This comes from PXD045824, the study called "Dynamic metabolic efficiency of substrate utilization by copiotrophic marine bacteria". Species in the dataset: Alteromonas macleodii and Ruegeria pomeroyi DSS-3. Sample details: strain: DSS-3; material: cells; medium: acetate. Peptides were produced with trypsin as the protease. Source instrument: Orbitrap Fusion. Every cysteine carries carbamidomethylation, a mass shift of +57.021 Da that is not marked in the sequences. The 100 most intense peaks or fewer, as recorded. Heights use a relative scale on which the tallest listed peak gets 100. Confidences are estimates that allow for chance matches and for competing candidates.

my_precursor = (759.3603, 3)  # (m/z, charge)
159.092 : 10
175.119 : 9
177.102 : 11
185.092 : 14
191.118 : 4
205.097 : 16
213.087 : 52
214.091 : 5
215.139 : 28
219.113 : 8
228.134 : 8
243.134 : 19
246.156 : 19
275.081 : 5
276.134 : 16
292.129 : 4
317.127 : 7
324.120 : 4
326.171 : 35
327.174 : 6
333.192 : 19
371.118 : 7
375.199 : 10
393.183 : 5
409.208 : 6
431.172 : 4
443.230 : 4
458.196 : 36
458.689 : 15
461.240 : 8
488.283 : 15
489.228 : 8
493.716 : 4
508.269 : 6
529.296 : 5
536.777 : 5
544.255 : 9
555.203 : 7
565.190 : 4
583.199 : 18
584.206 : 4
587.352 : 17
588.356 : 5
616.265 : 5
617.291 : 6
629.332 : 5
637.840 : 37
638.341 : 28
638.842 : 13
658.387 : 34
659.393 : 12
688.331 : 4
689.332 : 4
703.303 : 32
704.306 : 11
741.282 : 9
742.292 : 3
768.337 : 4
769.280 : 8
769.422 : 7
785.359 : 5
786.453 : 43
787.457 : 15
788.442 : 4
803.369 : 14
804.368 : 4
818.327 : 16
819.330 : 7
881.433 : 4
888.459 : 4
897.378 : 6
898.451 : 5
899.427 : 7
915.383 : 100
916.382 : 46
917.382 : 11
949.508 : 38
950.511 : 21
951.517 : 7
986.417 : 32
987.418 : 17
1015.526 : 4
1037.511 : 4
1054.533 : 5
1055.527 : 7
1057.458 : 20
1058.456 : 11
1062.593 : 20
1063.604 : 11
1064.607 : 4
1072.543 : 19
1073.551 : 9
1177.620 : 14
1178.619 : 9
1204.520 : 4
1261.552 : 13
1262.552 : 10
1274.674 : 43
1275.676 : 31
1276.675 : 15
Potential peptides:
1) LNCGVTTGLVGFAAPDSN(-17.03)GEWK	medium, 70%
Interpreted peaks: 159.092 is imm. W | 228.134 is b2 | 276.134 is internal GFA | 317.127 is internal CGV | 333.192 is y2 | 371.118 is internal SN(-17.03)GE | 375.199 is internal VGFA | 431.172 is internal NCGV | 458.196 is y8^2 | 493.716 is y9^2 | 544.255 is b5 | 583.199 is internal PDSN(-17.03)GE | 584.206 is internal PDSN(-17.03)GE 13C | 616.265 is y5 | 703.303 is y6 | 704.306 is y6 13C | 785.359 is b8-H2O | 803.369 is b8 | 804.368 is b8 13C | 818.327 is y7 | 819.330 is y7 13C | 897.378 is y8-H2O | 898.451 is b9-H2O | 899.427 is b9-NH3 | 915.383 is y8 | 916.382 is y8 13C | 917.382 is y8 13C2 | 986.417 is y9 | 987.418 is y9 13C | 1015.526 is b10 | 1054.533 is b11-H2O | 1055.527 is b11-NH3 | 1057.458 is y10 | 1058.456 is y10 13C | 1072.543 is b11 | 1073.551 is b11 13C | 1204.520 is y11 | 1261.552 is y12 | 1262.552 is y12 13C